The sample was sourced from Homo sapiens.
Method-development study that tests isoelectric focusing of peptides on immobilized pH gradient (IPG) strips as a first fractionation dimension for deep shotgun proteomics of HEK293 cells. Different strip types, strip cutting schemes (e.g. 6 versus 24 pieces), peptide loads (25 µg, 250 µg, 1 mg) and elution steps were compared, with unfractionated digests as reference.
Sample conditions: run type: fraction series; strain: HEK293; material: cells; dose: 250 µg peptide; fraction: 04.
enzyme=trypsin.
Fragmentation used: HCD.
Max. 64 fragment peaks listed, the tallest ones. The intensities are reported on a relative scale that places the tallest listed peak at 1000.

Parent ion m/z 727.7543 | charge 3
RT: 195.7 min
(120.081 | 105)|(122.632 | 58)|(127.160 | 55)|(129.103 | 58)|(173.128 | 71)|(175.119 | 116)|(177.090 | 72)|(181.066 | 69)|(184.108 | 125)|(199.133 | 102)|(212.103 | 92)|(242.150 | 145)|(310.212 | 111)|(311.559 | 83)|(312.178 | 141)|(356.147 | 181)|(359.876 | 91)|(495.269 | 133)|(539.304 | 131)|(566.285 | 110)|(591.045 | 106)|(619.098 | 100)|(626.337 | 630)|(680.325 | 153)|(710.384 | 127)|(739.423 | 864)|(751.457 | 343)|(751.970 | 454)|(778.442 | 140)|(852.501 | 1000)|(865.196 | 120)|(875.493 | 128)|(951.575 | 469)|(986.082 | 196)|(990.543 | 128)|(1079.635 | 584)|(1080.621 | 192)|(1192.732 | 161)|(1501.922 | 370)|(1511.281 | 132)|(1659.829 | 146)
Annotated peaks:
y1	175.119
a2	184.108
b2	212.103
int(LQ)	242.150
int(PIV)	310.212
y2	312.178
int(PEQ[+0.9840])	356.147
y4	539.304
int(PPEQ[+0.9840]L)	566.285
y5	626.337
b6	680.325
y6	739.423
y13^2+	751.457
y7	852.501
y8	951.575
y9	1079.635
y13	1501.922
Ranked matches:
  NPPEQ[+0.9840]LPIVLQVLLSQVHR (probable)
  N[+0.9840]PPEQLPIVLQVLLSQVHR (outside chance)
Mods: deamidation on Q5 | Theoretical neutral mass: 2180.2317 Da | Matched intensity: 65% | Bonds covered: 10 of 18 | Protein: Regulatory-associated protein of mTOR (RPTOR, Q8N122) | Location: 428-446 | Taxon: Homo sapiens | Precursor neutral mass: 2180.241 Da